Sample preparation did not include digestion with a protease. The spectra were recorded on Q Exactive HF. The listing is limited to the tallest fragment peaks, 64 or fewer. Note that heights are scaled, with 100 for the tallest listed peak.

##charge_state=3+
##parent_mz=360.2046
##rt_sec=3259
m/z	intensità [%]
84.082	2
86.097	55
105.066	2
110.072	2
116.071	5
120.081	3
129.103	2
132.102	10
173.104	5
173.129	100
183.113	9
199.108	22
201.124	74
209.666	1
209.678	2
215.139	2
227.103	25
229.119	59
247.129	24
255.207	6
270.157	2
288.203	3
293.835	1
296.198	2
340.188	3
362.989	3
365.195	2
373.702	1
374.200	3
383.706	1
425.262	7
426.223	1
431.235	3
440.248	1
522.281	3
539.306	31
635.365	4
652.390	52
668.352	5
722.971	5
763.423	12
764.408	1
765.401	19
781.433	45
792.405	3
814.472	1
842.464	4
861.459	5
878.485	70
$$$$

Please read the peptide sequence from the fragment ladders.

Neutral precursor mass: 1077.592 Da, from m/z 360.2046 at charge 3+.

Reading the y ions from the C-terminus, with water plus a proton (19.018) as the start:
y1 132.102: +113.084 = L/I
y2 288.203: +156.101 = R
y3 425.262: +137.059 = H
y4 539.306: +114.044 = N
y5 652.390: +113.084 = L/I
y6 781.433: +129.043 = E
y7 878.485: +97.052 = P
From the last y ion to the whole peptide (MH+): 200.11 = a gap that may be L/I + S, or T + V (this step gives no order)

From these steps alone: <gap 200.11>PELNHRL. L is written for L/I.

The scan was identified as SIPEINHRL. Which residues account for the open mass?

200.11 Da is SI, whose residues add up to 200.116.
Calculated mass 1077.593 Da; observed 1077.592 Da.

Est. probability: 99%
Matched peaks: 86.097: imm L/I; 110.072: imm H; 132.102: y1; 173.129: a2; 183.113: b2-H2O; 199.108: internal PE-CO; 201.124: b2; 227.103: internal PE; 270.157: y4²⁺; 288.203: y2; 340.188: internal IPE; 365.195: internal INH; 425.262: y3; 431.235: y7-NH3²⁺; 522.281: y4-NH3; 539.306: y4; 635.365: y5-NH3; 652.390: y5; 763.423: y6-H2O; 764.408: y6-NH3; 781.433: y6; 861.459: y7-NH3; 878.485: y7